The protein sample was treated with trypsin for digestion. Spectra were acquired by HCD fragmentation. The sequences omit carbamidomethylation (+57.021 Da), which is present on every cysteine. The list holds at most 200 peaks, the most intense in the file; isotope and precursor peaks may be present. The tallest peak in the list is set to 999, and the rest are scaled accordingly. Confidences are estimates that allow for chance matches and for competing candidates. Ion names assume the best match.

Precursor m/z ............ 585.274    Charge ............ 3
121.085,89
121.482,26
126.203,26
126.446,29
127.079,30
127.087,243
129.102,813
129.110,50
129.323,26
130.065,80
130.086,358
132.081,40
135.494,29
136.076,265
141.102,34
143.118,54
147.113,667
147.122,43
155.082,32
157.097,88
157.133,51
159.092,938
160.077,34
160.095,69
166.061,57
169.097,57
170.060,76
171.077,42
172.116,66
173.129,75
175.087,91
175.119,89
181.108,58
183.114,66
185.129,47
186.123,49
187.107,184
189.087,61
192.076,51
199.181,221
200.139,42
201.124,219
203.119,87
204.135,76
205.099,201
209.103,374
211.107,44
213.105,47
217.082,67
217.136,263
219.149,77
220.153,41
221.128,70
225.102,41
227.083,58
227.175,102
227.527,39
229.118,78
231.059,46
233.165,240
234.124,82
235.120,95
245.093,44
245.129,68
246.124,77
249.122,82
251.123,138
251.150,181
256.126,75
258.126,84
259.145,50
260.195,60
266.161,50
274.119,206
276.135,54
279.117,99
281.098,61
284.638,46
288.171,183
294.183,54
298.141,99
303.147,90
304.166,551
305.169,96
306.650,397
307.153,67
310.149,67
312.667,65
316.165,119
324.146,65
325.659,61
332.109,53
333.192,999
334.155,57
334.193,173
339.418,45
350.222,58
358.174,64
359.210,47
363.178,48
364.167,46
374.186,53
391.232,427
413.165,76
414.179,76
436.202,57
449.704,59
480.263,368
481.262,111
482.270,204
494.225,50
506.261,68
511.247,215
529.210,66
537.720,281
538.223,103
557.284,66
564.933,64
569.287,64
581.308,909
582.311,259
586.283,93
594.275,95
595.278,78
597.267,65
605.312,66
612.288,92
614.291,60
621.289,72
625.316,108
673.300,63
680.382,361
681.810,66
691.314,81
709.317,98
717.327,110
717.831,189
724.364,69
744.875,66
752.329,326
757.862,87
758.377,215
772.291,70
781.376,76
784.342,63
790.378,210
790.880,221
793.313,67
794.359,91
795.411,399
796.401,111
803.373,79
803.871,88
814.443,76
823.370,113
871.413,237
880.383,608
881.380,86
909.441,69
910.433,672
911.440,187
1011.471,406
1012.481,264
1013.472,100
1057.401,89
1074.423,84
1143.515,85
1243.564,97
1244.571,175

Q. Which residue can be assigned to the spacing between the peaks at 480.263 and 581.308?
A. A gap of 101.045 fits threonine (T), residue mass 101.048.

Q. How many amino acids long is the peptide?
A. 14 residues.

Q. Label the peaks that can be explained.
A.
mz,ion
147.113,y1
333.192,y2
480.263,y3
581.308,y4
680.382,y5
795.411,y6
910.433,y7
1011.471,y8
1243.564,y10
790.378,y13^2
303.147,b2
374.186,b3
511.247,b4
256.126,b4^2
612.288,b5
306.650,b5^2
1074.423,b9
537.720,b9^2
129.102,y1-H2O
130.086,y1-NH3
316.165,y2-NH3
681.810,y11-H2O^2
717.327,y12-H2O^2
717.831,y12-NH3^2
781.376,y13-H2O^2
494.225,b4-NH3
594.275,b5-H2O
298.141,b5-NH3^2
414.179,b7-NH3^2
1057.401,b9-NH3
529.210,b9-NH3^2
173.129,int VT-CO
181.108,int AH-CO
183.114,int VT-H2O
189.087,int TD-CO
200.139,int KA
201.124,int VT
209.103,int AH
217.082,int TD
221.128,int TF-CO
231.059,int DD
249.122,int TF
310.149,int AHT
332.109,int TDD
334.155,int FW
159.092,imm W
160.095,imm W isotope
307.153,b5^2 isotope
334.193,y2 isotope
481.262,y3 isotope
538.223,b9^2 isotope
582.311,y4 isotope
790.880,y13^2 isotope
911.440,y7 isotope
1012.481,y8 isotope

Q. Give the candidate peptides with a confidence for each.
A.
- (carb)-MKAHTMTDDVTFWK | secure, 99%

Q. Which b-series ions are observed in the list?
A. b2, b3, b4, b5 and b9.

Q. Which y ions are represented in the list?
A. y1, y2, y3, y4, y5, y6, y7, y8, y10 and y13.

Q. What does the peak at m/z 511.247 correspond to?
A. The signal at m/z 511.247 corresponds to b4, namely the first 4 residues (MKAH), charge 1+.